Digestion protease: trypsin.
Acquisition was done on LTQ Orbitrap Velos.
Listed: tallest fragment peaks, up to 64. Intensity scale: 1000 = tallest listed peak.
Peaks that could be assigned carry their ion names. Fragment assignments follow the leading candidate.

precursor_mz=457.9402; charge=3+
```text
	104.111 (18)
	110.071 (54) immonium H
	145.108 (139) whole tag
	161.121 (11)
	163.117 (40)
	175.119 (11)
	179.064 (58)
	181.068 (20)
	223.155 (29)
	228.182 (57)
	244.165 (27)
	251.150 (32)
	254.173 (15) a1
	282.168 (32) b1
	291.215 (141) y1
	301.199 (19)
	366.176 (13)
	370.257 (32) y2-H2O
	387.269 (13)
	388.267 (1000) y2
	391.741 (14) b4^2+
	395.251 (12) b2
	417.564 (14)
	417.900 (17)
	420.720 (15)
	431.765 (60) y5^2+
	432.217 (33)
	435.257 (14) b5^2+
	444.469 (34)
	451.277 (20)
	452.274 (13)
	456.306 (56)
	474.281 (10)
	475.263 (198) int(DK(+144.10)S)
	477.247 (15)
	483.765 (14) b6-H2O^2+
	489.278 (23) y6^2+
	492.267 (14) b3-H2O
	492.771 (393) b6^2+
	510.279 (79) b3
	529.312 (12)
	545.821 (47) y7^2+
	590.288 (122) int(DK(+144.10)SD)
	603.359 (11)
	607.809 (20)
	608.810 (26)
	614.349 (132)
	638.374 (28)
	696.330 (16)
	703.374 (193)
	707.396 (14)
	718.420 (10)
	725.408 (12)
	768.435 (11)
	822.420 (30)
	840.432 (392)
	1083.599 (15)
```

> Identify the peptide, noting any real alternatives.
* (+144.10)-HLDK(+144.10)SDPK(+144.10) | confident, 99%

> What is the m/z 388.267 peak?
mz=388.267; ion=y2; description=the last 2 residues (PK), charge 1+

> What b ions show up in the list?
b1, b2, b3, b4, b5 and b6.

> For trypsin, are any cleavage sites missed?
Missed cleavage count: 1; located after K4.